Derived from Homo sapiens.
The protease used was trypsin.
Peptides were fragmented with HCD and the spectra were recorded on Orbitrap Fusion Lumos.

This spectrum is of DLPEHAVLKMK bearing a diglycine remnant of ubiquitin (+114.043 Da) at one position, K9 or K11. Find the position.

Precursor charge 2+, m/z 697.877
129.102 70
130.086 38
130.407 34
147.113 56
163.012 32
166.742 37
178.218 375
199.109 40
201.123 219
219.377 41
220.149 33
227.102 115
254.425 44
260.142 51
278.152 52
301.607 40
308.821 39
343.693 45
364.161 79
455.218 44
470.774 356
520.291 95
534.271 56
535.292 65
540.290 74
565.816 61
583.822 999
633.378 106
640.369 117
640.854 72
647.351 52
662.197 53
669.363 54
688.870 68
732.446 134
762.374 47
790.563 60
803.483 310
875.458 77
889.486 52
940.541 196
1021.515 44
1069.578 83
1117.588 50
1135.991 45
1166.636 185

It is on K9, making the peptide DLPEHAVLK[GG]MK. Looking at y1 at 147.113 and y2 at 278.152, the match is with K9, not with K11.

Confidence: 0.99
Identified fragments: 129.102 -> y1-H2O, 130.086 -> y1-NH3, 147.113 -> y1, 199.109 -> int(PE-CO), 201.123 -> a2, 227.102 -> int(PE), 260.142 -> y2-H2O, 278.152 -> y2, 364.161 -> int(PEH), 455.218 -> b4, 470.774 -> y7(2+), 520.291 -> y3, 534.271 -> int(PEHAV), 535.292 -> y8(2+), 583.822 -> y9(2+), 633.378 -> y4, 640.369 -> y10(2+), 647.351 -> int(PEHAVL), 688.870 -> p-H2O(2+), 732.446 -> y5, 762.374 -> b7, 803.483 -> y6, 875.458 -> b8, 940.541 -> y7, 1069.578 -> y8, 1117.588 -> b9, 1166.636 -> y9